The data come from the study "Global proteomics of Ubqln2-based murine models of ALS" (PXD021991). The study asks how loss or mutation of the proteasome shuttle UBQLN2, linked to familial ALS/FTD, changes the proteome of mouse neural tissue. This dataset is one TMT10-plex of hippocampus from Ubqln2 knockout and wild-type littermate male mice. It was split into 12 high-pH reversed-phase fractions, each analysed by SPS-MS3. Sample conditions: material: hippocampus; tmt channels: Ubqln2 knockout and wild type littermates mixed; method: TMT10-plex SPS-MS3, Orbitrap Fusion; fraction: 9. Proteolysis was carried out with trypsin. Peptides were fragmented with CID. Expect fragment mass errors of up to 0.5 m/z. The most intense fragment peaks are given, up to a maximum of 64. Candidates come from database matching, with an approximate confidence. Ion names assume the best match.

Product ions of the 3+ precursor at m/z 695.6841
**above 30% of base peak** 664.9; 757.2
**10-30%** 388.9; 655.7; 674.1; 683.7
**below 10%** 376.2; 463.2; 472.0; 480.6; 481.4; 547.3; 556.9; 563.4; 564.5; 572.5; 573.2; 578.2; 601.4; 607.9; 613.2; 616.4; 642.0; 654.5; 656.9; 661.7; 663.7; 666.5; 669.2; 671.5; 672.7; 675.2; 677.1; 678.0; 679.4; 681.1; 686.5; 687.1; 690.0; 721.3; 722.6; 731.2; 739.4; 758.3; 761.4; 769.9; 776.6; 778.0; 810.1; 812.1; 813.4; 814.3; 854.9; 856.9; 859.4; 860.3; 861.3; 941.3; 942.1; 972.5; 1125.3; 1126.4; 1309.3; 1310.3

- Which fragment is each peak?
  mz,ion
376.2,y1
388.9,y5 2+
463.2,y2
572.5,y9 2+
578.2,y3
655.7,b14 2+ or y11-H2O 2+
664.9,y11 2+
679.4,y4
721.3,y12 2+
757.2,b8
758.3,b8 isotope
769.9,y13 2+
813.4,y14 2+
856.9,y15 2+
941.3,b10
942.1,b10 isotope
1125.3,b12
1126.4,b12 isotope

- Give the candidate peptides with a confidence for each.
  MGPSSSPIPSPSPSPTDSK[TMT6plex] (prob. 0.99)

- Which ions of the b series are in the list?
  b8, b10 and b12.

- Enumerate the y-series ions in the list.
  y1, y2, y3, y4, y5, y9, y11, y12, y13, y14 and y15.

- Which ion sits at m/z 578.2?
  That peak, m/z 578.2, is y3: the last 3 residues (DSK), charge 1+.